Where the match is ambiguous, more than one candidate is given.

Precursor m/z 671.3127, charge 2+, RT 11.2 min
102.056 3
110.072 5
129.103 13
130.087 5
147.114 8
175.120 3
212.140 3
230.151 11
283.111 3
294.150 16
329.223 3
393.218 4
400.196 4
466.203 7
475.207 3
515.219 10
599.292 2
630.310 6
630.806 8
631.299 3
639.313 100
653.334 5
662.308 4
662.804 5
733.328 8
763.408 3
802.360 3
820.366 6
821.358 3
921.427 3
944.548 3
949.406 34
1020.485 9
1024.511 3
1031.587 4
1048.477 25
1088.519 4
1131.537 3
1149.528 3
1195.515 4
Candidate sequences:
#1 RQDDFASEVM[Oxidation]K [high]
Modified residues: oxidation on M10
Formula: C55H88N16O21S
Calculated monoisotopic mass: 1340.6031 Da
Matched intensity: 81%
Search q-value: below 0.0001
Species: Acididesulfobacillus acetoxydans
Measured neutral mass: 1340.611 Da
Peak assignments: 147.114 = y1; 294.150 = y2; 393.218 = y3; 400.196 = b3; 515.219 = b4; 733.328 = b6; 820.366 = b7; 949.406 = b8; 475.207 = b8²⁺; 1048.477 = b9; 1195.515 = b10; 129.103 = y1-H2O; 130.087 = y1-NH3; 230.151 = y2-CH4SO; 329.223 = y3-CH4SO; 802.360 = b7-H2O; 466.203 = b8-H2O²⁺; 1020.485 = a9; 639.313 = precursor-CH4SO²⁺; 662.308 = precursor-H2O²⁺; 662.804 = precursor-NH3²⁺; 102.056 = imm(E)

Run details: The biological source of the sample is Acididesulfobacillus acetoxydans. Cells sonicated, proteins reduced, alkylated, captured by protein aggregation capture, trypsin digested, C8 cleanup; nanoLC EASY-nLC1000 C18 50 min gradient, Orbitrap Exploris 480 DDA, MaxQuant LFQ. Sample conditions: strain: DSM 29876; material: cells; medium: anoxic basal medium with glycerol and yeast extract; time: mid-exponential phase; treatment: nitrate as electron acceptor (20 mM nitrate). The peptides come from proteins digested with trypsin. Run on Orbitrap Exploris 480, fragmented with HCD.